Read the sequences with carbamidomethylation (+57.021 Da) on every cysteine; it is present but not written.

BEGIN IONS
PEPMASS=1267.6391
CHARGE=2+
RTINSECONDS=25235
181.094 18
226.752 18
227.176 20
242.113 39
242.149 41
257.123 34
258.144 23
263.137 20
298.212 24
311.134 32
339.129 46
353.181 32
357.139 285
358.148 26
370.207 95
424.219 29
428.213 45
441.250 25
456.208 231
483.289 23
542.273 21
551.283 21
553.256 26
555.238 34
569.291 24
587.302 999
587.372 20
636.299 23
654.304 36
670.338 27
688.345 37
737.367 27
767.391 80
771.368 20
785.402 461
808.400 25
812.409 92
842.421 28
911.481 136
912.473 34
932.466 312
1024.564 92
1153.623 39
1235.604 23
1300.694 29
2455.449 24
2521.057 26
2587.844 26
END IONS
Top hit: IQQLAEEVLEFSSQFPTPGSDVI
P(correct): 0.99
PTMs: none; Formula: C114H176N26O39; Calculated monoisotopic mass: 2533.2588 Da; Error: +1.9 ppm; Bonds covered: 12 of 22; Protein match: Serine hydroxymethyltransferase (TRIADDRAFT_20682, B3RMG8); Residues the ladder does not order: I1-Q2, A5-E7, S12-Q14, P18-I23
Fragment matches:
242.113 internal-PGS
242.149 b2
257.123 internal-QQ
353.181 b3-NH3
357.139 internal-PGSD
370.207 b3
456.208 internal-PGSDV
483.289 b4
555.238 internal-PTPGSD
569.291 y6-H2O
587.302 y6
670.338 y7-H2O
688.345 y7
767.391 y8-H2O
785.402 y8
812.409 b7
911.481 b8
932.466 y9
1024.564 b9
1153.623 b10
1300.694 b11

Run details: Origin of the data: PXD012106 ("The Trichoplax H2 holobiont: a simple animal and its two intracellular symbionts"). Species sampled: Trichoplax sp. H2. Recorded for this sample: material: whole animals. Proteins were digested with trypsin. Peptides were fragmented with HCD and the spectra were recorded on Q Exactive.